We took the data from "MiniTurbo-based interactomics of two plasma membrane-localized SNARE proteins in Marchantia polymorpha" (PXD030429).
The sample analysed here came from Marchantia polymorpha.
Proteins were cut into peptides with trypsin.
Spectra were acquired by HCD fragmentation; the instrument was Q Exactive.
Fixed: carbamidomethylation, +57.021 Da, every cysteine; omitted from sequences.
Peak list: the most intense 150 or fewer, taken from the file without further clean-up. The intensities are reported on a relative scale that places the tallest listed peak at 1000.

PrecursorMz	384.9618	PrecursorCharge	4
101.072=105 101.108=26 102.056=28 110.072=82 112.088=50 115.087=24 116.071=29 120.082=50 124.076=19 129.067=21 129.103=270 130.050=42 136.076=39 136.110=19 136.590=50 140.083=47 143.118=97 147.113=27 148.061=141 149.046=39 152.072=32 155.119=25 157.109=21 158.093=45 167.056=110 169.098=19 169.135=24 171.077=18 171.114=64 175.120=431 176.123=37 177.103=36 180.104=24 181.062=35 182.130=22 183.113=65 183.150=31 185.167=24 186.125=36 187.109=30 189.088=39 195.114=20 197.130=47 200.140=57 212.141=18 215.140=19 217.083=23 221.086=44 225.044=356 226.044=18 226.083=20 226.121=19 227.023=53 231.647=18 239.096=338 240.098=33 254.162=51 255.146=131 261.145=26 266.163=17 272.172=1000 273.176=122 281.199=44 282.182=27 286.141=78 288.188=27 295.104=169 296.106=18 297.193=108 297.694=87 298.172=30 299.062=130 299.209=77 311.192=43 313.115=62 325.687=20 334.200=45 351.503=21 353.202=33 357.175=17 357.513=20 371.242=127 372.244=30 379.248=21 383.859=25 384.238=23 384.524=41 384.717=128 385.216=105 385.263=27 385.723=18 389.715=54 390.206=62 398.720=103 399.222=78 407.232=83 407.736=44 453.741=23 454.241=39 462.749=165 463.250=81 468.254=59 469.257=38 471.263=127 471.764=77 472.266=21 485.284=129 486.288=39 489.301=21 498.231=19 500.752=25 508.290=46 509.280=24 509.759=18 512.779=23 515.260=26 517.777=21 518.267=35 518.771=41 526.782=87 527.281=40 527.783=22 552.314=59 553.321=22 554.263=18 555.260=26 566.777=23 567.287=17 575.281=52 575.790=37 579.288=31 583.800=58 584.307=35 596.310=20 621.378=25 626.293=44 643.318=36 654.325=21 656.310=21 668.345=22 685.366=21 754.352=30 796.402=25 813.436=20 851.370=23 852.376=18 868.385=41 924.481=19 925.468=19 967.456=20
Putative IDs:
1. KAVPRDEQQNVPR 0.99
Mass error: +0.8 ppm
Cleavages seen: 9 of 12
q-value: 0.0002
Species: Marchantia polymorpha
Residues the ladder does not order: K1-A2, P4-D6
Ions assigned: 101.07 [imm. Q]; 101.11 [a1]; 102.06 [imm. E]; 112.09 [imm. R-NH3]; 136.59 [y2++]; 143.12 [int(AV-CO)]; 157.11 [y1-H2O]; 158.09 [y1-NH3]; 169.14 [int(VP-CO)]; 171.11 [int(AV)]; 175.12 [y1]; 176.12 [y1 isotope]; 182.13 [b2-H2O]; 183.11 [b2-NH3]; 186.13 [y3++]; 197.13 [int(VP)]; 200.14 [b2]; 254.16 [y2-H2O]; 255.15 [y2-NH3]; 272.17 [y2]; 273.18 [y2 isotope]; 281.20 [b3-H2O]; 282.18 [b3-NH3]; 299.21 [b3]; 325.69 [b6-NH3++]; 334.20 [b6++]; 371.24 [y3]; 372.24 [y3 isotope]; 389.72 [b7-H2O++]; 390.21 [b7-NH3++]; 398.72 [b7++]; 399.22 [b7++ isotope]; 453.74 [b8-H2O++]; 454.24 [b8-NH3++]; 462.75 [b8++]; 463.25 [b8++ isotope]; 468.25 [y4-NH3]; 469.26 [y4-NH3 isotope]; 485.28 [y4]; 486.29 [y4 isotope]; 498.23 [int(PRDE)]; 517.78 [b9-H2O++]; 518.27 [b9-NH3++]; 518.77 [b9-NH3++ isotope]; 526.78 [b9++]; 527.28 [b9++ isotope]; 527.78 [b9++ 2nd isotope]; 575.28 [b10-NH3++]; 583.80 [b10++]; 584.31 [b10++ isotope]; 596.31 [y5-NH3]; 626.29 [int(PRDEQ)]; 754.35 [int(PRDEQQ)]; 924.48 [b8]; 967.46 [y8-H2O]